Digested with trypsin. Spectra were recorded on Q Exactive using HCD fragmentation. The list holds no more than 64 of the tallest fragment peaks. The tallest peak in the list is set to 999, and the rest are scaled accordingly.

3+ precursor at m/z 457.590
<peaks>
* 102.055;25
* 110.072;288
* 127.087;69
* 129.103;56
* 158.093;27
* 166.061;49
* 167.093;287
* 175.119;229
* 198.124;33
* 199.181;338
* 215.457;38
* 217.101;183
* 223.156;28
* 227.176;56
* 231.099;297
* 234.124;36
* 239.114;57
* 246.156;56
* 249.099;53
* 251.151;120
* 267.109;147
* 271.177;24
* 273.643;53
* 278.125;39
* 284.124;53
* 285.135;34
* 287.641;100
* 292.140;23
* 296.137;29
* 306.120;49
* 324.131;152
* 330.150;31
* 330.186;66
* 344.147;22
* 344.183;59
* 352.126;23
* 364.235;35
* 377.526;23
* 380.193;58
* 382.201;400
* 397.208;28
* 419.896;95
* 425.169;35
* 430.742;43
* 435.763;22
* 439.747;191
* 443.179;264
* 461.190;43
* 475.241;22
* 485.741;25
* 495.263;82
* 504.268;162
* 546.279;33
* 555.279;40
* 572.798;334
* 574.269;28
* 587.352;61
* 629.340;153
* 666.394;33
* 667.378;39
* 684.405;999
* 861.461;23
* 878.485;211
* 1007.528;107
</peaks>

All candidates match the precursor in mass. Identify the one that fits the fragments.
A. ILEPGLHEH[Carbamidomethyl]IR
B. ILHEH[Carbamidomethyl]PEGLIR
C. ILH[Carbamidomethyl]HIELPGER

Final answer: B, ILHEH[Carbamidomethyl]PEGLIR. Ion types: b and y; matched: 5 for A, 13 for B and 4 for C.

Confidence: 90%
Matched peaks: y1 +R 175.119, y5 587.352, y6 +P 684.405, y7 +H[Carbamidomethyl] 878.485, y7^2+ 439.747, y8 +E 1007.528, y8^2+ 504.268, y9^2+ +H 572.798, y9^3+ 382.201, y10^2+ +L 629.340, y10^3+ 419.896, b2 +IL 227.176, b3 +H 364.235, b5^2+ +EH[Carbamidomethyl] 344.183, b8^2+ +PEG 485.741, y1-NH3 158.093, y2-NH3 271.177, y6-H2O 666.394, y6-NH3 667.378, y7-NH3 861.461, y7-H2O^2+ 430.742, y8-H2O^2+ 495.263, a2 199.181, int. LH-CO 223.156, int. HE-CO 239.114, int. HE-H2O 249.099, int. LH 251.151, int. HE 267.109, int. PEG 284.124, int. H[Carbamidomethyl]P 292.140, int. EH[Carbamidomethyl]-CO 296.137, int. EH[Carbamidomethyl]-H2O 306.120, int. EH[Carbamidomethyl] 324.131, int. LHE 380.193, int. PEGL 397.208, int. HEH[Carbamidomethyl]-H2O 443.179, int. HEH[Carbamidomethyl] 461.190, Imm-E 102.055, Imm-H 110.072